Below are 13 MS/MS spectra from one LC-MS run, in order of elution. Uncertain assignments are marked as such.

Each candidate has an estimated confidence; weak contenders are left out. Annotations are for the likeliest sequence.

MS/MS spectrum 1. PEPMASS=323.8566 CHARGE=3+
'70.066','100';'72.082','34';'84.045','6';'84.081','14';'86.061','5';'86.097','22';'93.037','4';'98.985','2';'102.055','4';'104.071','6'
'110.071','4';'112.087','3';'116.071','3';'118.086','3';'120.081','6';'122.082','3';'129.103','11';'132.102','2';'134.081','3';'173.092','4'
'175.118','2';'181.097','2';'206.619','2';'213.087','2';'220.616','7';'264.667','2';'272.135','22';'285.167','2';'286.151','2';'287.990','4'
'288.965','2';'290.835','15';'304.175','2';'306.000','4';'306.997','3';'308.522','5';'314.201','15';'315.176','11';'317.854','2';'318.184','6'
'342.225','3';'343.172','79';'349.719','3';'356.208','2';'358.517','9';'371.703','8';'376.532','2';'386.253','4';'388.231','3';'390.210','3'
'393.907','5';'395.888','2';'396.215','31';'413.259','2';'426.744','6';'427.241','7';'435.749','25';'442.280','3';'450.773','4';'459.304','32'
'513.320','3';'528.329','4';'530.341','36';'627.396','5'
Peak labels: [(118.086, "y1 +V"), (459.304, "y4 +GRK"), (530.341, "y5 +A"), (627.396, "y6 +P"), (314.201, "y6^2+"), (349.719, "y7^2+ +A"), (272.135, "b2 +RD"), (343.172, "b3 +A"), (220.616, "b4^2+ +P"), (426.744, "b8^2+"), (442.280, "y4-NH3"), (315.176, "a3"), (317.854, "precursor-H2O^3+"), (318.184, "precursor-NH3^3+"), (285.167, "int(AGR)"), (342.225, "int(GRK)"), (413.259, "int(AGRK)"), (70.066, "immonium P"), (72.082, "immonium V"), (84.081, "immonium K-NH3"), (112.087, "immonium R-NH3")]
Proposed peptide: RDAPAGRKV
Probability correct: 98%
PTMs: none; Precursor mass error: -3.7 ppm; Intensity explained: 62%; Backbone bonds with an ion: 5 of 8; Residues whose order the peaks leave open: R1-D2, G6-K8

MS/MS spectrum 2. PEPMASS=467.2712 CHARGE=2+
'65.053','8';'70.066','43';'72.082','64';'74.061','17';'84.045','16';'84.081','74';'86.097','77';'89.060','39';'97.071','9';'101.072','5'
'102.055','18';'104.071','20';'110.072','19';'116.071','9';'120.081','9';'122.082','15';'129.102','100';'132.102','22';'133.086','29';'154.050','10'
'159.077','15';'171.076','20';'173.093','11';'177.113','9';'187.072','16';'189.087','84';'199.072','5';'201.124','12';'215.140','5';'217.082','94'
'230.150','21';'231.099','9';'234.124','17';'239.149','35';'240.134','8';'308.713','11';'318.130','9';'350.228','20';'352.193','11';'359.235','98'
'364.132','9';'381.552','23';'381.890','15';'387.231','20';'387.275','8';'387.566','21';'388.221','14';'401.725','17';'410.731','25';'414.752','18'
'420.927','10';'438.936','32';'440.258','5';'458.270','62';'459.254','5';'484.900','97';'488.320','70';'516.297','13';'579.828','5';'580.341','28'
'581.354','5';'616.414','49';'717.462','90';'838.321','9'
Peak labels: [(132.102, "y1 +L"), (387.275, "y3 +RV"), (488.320, "y4 +T"), (616.414, "y5 +K"), (308.713, "y5^2+"), (717.462, "y6 +T"), (359.235, "y6^2+"), (217.082, "b2 +SE"), (318.130, "b3 +T"), (352.193, "b6^2+ +KTR"), (401.725, "b7^2+ +V"), (350.228, "y6-H2O^2+"), (414.752, "y7-H2O^2+"), (199.072, "b2-H2O"), (189.087, "a2"), (458.270, "precursor-H2O^2+"), (230.150, "int(TK)"), (231.099, "int(ET)"), (72.082, "immonium V"), (74.061, "immonium T"), (84.045, "immonium E-H2O"), (84.081, "immonium K-NH3"), (86.097, "immonium L/I"), (102.055, "immonium E")]
Proposed peptide: SETKTRVL
Probability correct: 65%
Not ruled out: TDTKRTVI - 35%

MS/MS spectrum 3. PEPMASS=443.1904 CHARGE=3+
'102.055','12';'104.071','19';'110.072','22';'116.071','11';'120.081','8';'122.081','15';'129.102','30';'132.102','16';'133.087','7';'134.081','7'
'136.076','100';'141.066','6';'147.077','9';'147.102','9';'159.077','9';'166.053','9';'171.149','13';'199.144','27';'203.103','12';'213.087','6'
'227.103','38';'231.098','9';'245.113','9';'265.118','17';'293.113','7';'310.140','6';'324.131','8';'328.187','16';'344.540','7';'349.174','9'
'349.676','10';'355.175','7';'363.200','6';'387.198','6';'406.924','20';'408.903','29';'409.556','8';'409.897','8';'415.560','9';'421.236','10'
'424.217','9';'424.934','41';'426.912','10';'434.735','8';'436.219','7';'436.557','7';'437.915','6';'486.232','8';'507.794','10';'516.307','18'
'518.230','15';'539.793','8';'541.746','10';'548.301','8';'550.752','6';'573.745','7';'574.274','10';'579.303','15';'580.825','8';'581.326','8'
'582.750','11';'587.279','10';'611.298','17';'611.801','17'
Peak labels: [(132.102, "y1 +L"), (387.198, "y7^2+"), (518.230, "y9^2+ +M(+15.99)D"), (582.750, "y10^2+ +E"), (293.113, "b2 +YE"), (486.232, "y9-CH4SO^2+"), (550.752, "y10-CH4SO^2+"), (573.745, "y10-H2O^2+"), (265.118, "a2"), (102.055, "immonium E"), (110.072, "immonium H"), (136.076, "immonium Y")]
Proposed peptide: YEM(+15.99)DSSSRSHL
Probability correct: 90%
PTMs: oxidation on M3; Precursor mass error: -1.2 ppm; Intensity explained: 26%; Backbone bonds with an ion: 4 of 10; Residues whose order the peaks leave open: M3-D4, S5-H10

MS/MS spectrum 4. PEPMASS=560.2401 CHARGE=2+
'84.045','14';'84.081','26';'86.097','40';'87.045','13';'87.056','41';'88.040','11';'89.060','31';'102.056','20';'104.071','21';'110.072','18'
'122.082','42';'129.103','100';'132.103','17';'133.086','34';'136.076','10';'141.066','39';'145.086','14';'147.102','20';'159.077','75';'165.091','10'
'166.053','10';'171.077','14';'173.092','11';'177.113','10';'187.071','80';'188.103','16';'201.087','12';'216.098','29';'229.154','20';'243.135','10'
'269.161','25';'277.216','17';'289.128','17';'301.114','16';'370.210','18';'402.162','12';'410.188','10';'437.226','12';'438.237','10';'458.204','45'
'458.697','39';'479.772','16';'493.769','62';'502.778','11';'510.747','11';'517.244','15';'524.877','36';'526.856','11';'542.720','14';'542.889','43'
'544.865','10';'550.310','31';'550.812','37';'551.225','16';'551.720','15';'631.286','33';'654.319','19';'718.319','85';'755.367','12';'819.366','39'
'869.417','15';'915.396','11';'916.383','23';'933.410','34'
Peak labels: [(132.103, "y1 +L"), (269.161, "y2 +H"), (370.210, "y3 +T"), (517.244, "y4 +M(+15.99)"), (631.286, "y5 +N"), (718.319, "y6 +S"), (819.366, "y7 +T"), (410.188, "y7^2+"), (933.410, "y8 +N"), (187.071, "b2 +GE"), (301.114, "b3 +N"), (402.162, "b4 +T"), (654.319, "y6-CH4SO"), (755.367, "y7-CH4SO"), (869.417, "y8-CH4SO"), (915.396, "y8-H2O"), (916.383, "y8-NH3"), (458.204, "y8-H2O^2+"), (458.697, "y8-NH3^2+"), (159.077, "a2"), (188.103, "int(NT-CO)"), (216.098, "int(NT)"), (84.045, "immonium E-H2O"), (86.097, "immonium L/I"), (87.056, "immonium N"), (102.056, "immonium E"), (110.072, "immonium H")]
Proposed peptide: GENTSNM(+15.99)THL
Probability correct: 99%
PTMs: oxidation on M7; Precursor mass error: -0.5 ppm; Intensity explained: 49%; Backbone bonds with an ion: 8 of 9; Residues whose order the peaks leave open: G1-E2

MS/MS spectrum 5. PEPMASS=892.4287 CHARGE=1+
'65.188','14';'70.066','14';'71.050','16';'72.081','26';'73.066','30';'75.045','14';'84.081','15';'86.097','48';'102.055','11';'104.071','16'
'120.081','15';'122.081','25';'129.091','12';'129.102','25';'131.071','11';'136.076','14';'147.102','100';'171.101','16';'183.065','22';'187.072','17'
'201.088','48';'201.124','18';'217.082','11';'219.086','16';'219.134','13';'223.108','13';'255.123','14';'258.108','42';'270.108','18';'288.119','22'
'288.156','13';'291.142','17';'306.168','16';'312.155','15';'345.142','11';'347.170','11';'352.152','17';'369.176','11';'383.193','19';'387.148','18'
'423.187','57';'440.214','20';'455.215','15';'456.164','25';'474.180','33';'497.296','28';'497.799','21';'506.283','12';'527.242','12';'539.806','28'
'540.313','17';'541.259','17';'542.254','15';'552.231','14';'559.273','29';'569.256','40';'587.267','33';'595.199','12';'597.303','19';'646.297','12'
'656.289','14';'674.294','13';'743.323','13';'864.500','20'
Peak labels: [(219.134, "y2 +SL"), (306.168, "y3 +S"), (506.283, "y5 +SI"), (187.072, "b2 +GE"), (258.108, "b3 +A"), (387.148, "b4 +E"), (474.180, "b5 +S"), (587.267, "b6 +I"), (674.294, "b7 +S"), (201.124, "y2-H2O"), (288.156, "y3-H2O"), (456.164, "b5-H2O"), (569.256, "b6-H2O"), (656.289, "b7-H2O"), (743.323, "b8-H2O"), (559.273, "a6"), (270.108, "int(AES-H2O)"), (288.119, "int(AES)"), (86.097, "immonium L/I"), (102.055, "immonium E")]
Proposed peptide: GEAESISSL
Probability correct: 99%
PTMs: none; Precursor mass error: +3.2 ppm; Intensity explained: 33%; Backbone bonds with an ion: 6 of 8; Residues whose order the peaks leave open: G1-E2, S8-L9

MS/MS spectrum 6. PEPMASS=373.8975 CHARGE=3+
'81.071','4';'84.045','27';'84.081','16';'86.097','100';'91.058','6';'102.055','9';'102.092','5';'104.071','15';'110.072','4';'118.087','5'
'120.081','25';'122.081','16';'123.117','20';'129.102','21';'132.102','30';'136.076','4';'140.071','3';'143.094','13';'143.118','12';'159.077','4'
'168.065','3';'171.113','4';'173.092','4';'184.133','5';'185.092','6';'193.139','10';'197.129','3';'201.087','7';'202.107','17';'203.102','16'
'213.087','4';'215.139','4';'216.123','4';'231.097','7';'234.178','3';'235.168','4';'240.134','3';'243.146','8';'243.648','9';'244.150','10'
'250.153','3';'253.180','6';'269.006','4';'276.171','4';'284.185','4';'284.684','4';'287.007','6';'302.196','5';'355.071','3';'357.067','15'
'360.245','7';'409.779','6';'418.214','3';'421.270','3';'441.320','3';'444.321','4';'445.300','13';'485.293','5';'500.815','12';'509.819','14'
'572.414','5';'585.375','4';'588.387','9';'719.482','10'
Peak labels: [(132.102, "y1 +L"), (444.321, "y4 +KAL"), (572.414, "y5 +K"), (719.482, "y6 +F"), (360.245, "y6^2+"), (409.779, "y7^2+ +V"), (445.300, "y8^2+ +A"), (509.819, "y9^2+ +E"), (231.097, "b2 +TE"), (500.815, "y9-H2O^2+"), (213.087, "b2-H2O"), (203.102, "a2"), (143.118, "int(AV-CO)"), (171.113, "int(AV)"), (173.092, "int(EA-CO)"), (201.087, "int(EA)"), (276.171, "int(FK)"), (441.320, "int(KKAL)"), (84.045, "immonium E-H2O"), (84.081, "immonium K-NH3"), (86.097, "immonium L/I"), (102.055, "immonium E"), (120.081, "immonium F")]
Proposed peptide: TEAVFKKALL
Probability correct: 99%
PTMs: none; Precursor mass error: +0.6 ppm; Intensity explained: 54%; Backbone bonds with an ion: 7 of 9; Residues whose order the peaks leave open: K7-L9

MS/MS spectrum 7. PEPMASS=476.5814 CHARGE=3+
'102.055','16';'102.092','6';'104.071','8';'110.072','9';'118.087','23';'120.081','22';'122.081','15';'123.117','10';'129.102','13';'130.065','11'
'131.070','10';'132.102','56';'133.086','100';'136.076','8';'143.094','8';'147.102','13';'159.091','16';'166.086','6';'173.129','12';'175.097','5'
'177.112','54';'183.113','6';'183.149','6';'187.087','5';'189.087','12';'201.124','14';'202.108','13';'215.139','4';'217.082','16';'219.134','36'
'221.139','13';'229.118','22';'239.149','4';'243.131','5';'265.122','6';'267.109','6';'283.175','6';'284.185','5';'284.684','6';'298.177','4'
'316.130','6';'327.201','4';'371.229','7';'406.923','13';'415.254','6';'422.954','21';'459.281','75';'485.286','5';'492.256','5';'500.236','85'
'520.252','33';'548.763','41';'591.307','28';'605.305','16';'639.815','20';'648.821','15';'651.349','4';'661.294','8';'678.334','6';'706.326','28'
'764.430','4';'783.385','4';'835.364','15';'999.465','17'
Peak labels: [(132.102, "y1 +L"), (219.134, "y2 +S"), (217.082, "b2 +SE"), (999.465, "b8"), (500.236, "b8^2+"), (548.763, "b9^2+ +P"), (605.305, "b10^2+ +L"), (648.821, "b11^2+ +S"), (201.124, "y2-H2O"), (639.815, "b11-H2O^2+"), (189.087, "a2"), (298.177, "int(PLS)"), (102.055, "immonium E"), (110.072, "immonium H"), (120.081, "immonium F")]
Proposed peptide: SEFEHRVNPLSL
Probability correct: 90%
PTMs: none; Precursor mass error: +1.3 ppm; Intensity explained: 35%; Backbone bonds with an ion: 5 of 11; Residues whose order the peaks leave open: S1-E2, F3-N8

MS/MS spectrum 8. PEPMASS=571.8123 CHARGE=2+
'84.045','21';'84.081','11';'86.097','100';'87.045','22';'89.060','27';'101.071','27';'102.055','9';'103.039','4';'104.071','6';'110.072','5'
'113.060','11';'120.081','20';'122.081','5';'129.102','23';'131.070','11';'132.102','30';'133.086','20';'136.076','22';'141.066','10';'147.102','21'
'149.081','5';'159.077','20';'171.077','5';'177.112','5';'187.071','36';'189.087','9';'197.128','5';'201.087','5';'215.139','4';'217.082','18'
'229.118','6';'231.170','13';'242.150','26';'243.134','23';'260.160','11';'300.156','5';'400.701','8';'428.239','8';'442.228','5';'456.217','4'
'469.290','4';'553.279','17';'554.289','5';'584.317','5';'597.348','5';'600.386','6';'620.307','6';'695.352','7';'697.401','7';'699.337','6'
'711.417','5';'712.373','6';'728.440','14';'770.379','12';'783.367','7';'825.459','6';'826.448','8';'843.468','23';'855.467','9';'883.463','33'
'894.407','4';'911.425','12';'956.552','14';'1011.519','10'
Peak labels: [(132.102, "y1 +L"), (260.160, "y2 +Q"), (600.386, "y5 +RAL"), (728.440, "y6 +Q"), (843.468, "y7 +D"), (956.552, "y8 +L"), (187.071, "b2 +GE"), (300.156, "b3 +L"), (699.337, "b6 +DQR"), (770.379, "b7 +A"), (883.463, "b8 +L"), (1011.519, "b9 +Q"), (242.150, "y2-H2O"), (243.134, "y2-NH3"), (711.417, "y6-NH3"), (825.459, "y7-H2O"), (826.448, "y7-NH3"), (159.077, "a2"), (855.467, "a8"), (229.118, "int(LD)"), (469.290, "int(QRAL)"), (84.045, "immonium E-H2O"), (86.097, "immonium L/I"), (101.071, "immonium Q"), (102.055, "immonium E")]
Proposed peptide: GELDQRALQL
Probability correct: 99%
PTMs: none; Precursor mass error: +0.8 ppm; Intensity explained: 54%; Backbone bonds with an ion: 8 of 9; Residues whose order the peaks leave open: G1-E2

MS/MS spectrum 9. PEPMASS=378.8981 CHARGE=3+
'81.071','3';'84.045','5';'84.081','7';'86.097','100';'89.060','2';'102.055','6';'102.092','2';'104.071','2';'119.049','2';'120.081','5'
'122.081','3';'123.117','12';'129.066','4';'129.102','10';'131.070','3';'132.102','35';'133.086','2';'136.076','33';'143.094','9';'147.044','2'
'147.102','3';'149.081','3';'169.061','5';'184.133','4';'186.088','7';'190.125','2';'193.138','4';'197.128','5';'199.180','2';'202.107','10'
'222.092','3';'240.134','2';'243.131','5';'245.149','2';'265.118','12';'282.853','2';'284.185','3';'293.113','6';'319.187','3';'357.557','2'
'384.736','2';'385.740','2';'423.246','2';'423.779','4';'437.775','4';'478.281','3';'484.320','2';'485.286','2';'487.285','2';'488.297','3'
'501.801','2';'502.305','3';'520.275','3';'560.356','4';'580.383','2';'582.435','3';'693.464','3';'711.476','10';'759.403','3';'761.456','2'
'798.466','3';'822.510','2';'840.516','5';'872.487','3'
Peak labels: [(132.102, "y1 +I"), (293.113, "b2 +YE"), (520.275, "b4 +KV"), (761.456, "b6 +KL"), (437.775, "b7^2+ +L"), (243.131, "y2-H2O"), (265.118, "a2"), (84.045, "immonium E-H2O"), (84.081, "immonium K-NH3"), (86.097, "immonium L/I"), (102.055, "immonium E"), (136.076, "immonium Y")]
Proposed peptide: YEKVKLLEI
Probability correct: 98%
PTMs: none; Precursor mass error: +2.5 ppm; Intensity explained: 54%; Backbone bonds with an ion: 5 of 8; Residues whose order the peaks leave open: Y1-E2, K3-V4, K5-L6

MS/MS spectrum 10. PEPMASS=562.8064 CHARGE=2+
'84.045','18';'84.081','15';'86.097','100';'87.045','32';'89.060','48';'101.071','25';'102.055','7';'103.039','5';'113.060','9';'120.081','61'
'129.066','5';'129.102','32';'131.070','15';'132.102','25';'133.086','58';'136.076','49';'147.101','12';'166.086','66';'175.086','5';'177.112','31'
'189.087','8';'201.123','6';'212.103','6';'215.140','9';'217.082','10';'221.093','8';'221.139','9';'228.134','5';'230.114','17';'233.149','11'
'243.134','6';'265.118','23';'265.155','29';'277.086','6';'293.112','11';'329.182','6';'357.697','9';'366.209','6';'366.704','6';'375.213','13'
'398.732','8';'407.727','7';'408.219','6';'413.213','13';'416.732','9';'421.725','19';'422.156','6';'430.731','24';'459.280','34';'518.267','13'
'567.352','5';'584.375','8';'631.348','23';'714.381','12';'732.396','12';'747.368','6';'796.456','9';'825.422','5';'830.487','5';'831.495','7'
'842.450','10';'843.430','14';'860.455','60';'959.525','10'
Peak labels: [(166.086, "y1 +F"), (265.155, "y2 +V"), (277.086, "b2 +M(+15.99)E"), (518.267, "b4 +KI"), (631.348, "b5 +I"), (732.396, "b6 +T"), (366.704, "b6^2+"), (860.455, "b7 +Q"), (430.731, "b7^2+"), (959.525, "b8 +V"), (831.495, "y7-NH3"), (567.352, "b5-CH4SO"), (714.381, "b6-H2O"), (357.697, "b6-H2O^2+"), (796.456, "b7-CH4SO"), (842.450, "b7-H2O"), (843.430, "b7-NH3"), (421.725, "b7-H2O^2+"), (212.103, "int(TQ-H2O)"), (215.140, "int(IT)"), (228.134, "int(QV)"), (230.114, "int(TQ)"), (329.182, "int(TQV)"), (84.045, "immonium E-H2O"), (84.081, "immonium K-NH3"), (86.097, "immonium L/I"), (101.071, "immonium Q"), (102.055, "immonium E"), (120.081, "immonium F")]
Proposed peptide: M(+15.99)EKIITQVF
Probability correct: 99%
PTMs: oxidation on M1; Precursor mass error: +3.1 ppm; Intensity explained: 53%; Backbone bonds with an ion: 6 of 8; Residues whose order the peaks leave open: M1-E2, K3-I4

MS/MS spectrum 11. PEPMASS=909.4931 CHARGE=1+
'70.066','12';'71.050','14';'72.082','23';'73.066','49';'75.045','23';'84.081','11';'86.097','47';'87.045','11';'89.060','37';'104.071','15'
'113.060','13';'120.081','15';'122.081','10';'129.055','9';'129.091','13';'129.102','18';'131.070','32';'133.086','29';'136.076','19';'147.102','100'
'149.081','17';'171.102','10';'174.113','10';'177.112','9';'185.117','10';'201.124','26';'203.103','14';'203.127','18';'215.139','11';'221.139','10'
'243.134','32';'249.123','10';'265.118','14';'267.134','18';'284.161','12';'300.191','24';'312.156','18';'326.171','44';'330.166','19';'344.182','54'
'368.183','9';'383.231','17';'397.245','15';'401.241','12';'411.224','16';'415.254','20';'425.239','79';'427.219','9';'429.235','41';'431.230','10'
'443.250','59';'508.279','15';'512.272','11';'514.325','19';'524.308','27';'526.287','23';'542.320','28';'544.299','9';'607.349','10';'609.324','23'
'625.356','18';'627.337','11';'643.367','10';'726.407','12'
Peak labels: [(267.134, "y2 +TF"), (368.183, "y3 +T"), (243.134, "b2 +IE"), (344.182, "b3 +T"), (443.250, "b4 +V"), (542.320, "b5 +V"), (643.367, "b6 +T"), (249.123, "y2-H2O"), (425.239, "b4-H2O"), (524.308, "b5-H2O"), (625.356, "b6-H2O"), (726.407, "b7-H2O"), (215.139, "a2"), (415.254, "a4"), (514.325, "a5"), (300.191, "int(TVV)"), (312.156, "int(ETV-H2O)"), (330.166, "int(ETV)"), (401.241, "int(TVVT)"), (429.235, "int(ETVV)"), (72.082, "immonium V"), (86.097, "immonium L/I"), (120.081, "immonium F")]
Proposed peptide: IETVVTTF
Probability correct: 95%
PTMs: none; Precursor mass error: +0.4 ppm; Intensity explained: 44%; Backbone bonds with an ion: 5 of 7; Residues whose order the peaks leave open: I1-E2, T7-F8

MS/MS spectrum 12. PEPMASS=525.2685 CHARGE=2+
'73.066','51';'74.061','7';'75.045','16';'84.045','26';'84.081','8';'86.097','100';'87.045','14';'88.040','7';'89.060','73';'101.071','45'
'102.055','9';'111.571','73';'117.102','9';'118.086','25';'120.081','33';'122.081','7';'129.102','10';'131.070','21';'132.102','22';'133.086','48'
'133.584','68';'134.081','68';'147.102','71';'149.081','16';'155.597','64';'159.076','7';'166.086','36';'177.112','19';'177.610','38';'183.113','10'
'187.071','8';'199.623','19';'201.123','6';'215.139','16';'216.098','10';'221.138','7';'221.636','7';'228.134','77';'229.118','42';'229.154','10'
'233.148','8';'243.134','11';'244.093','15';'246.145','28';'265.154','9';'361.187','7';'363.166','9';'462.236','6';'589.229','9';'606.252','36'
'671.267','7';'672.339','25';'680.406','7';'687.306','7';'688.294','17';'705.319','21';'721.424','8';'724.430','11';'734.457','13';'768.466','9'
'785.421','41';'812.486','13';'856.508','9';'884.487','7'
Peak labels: [(118.086, "y1 +V"), (246.145, "y2 +Q"), (244.093, "b2 +NE"), (606.252, "b5 +TNF"), (705.319, "b6 +V"), (228.134, "y2-H2O"), (229.118, "y2-NH3"), (589.229, "b5-NH3"), (687.306, "b6-H2O"), (688.294, "b6-NH3"), (216.098, "a2"), (74.061, "immonium T"), (84.045, "immonium E-H2O"), (101.071, "immonium Q"), (102.055, "immonium E"), (120.081, "immonium F")]
Proposed peptide: NETNFVVQV
Probability correct: 99%
PTMs: none; Precursor mass error: +3.4 ppm; Intensity explained: 27%; Backbone bonds with an ion: 5 of 8; Residues whose order the peaks leave open: N1-E2, T3-F5

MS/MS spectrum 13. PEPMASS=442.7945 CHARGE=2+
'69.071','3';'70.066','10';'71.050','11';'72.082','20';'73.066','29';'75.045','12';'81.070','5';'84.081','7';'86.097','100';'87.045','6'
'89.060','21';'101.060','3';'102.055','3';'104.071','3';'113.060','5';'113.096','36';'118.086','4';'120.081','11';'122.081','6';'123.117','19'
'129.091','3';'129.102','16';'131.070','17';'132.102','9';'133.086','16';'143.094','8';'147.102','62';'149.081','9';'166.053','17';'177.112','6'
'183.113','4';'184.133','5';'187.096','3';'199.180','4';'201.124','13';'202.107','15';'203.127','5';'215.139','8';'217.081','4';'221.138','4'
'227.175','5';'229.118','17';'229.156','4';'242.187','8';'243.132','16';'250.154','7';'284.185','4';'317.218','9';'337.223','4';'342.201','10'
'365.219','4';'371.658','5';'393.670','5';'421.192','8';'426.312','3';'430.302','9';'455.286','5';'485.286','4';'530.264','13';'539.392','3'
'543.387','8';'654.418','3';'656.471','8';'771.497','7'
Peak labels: [(118.086, "y1 +V"), (317.218, "y3 +KA"), (430.302, "y4 +L"), (543.387, "y5 +L"), (656.471, "y6 +I"), (771.497, "y7 +D"), (229.118, "b2 +ID"), (342.201, "b3 +I"), (455.286, "b4 +L"), (201.124, "a2"), (72.082, "immonium V"), (84.081, "immonium K-NH3"), (86.097, "immonium L/I")]
Proposed peptide: IDILLKAV
Probability correct: 70%
Not ruled out: IDIILLKG - 20%; LDLLGKLL - 10%

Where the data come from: Sample: Homo sapiens. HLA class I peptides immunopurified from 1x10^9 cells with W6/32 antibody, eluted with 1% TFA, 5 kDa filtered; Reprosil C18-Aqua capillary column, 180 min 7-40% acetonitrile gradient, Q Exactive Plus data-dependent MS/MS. These are peptides measured without any protease digest. Ions fragmented via HCD.